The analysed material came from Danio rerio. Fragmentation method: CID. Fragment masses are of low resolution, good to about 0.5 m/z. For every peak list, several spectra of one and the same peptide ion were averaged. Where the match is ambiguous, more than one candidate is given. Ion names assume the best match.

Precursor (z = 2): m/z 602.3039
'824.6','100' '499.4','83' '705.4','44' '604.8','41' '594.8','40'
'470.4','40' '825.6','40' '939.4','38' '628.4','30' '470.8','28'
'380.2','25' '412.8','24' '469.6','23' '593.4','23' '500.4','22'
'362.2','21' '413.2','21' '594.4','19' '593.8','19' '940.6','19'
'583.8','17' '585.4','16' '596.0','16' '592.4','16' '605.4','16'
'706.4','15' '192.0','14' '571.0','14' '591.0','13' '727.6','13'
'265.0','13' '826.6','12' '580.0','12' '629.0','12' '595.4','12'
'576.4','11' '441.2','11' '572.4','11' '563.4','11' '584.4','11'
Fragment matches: 499.4 is y4 | 628.4 is y5 | 727.6 is y6 | 824.6 is y7 | 412.8 is y7 2+ | 939.4 is y8 | 470.4 is y8 2+ | 380.2 is b3 | 576.4 is b5 | 705.4 is b6 | 362.2 is b3-H2O | 593.4 is precursor-H2O 2+ | 500.4 is y4 isotope | 706.4 is b6 isotope | 825.6 is y7 isotope | 940.6 is y8 isotope
Top candidate: YTDPVEPNIR
Match confidence: 99%
Close rivals: none
Elemental formula: C53H82N14O18; Intensity explained: 57%; Cleavages seen: 5 of 9; Residues whose order the peaks leave open: Y1-T2, P7-R10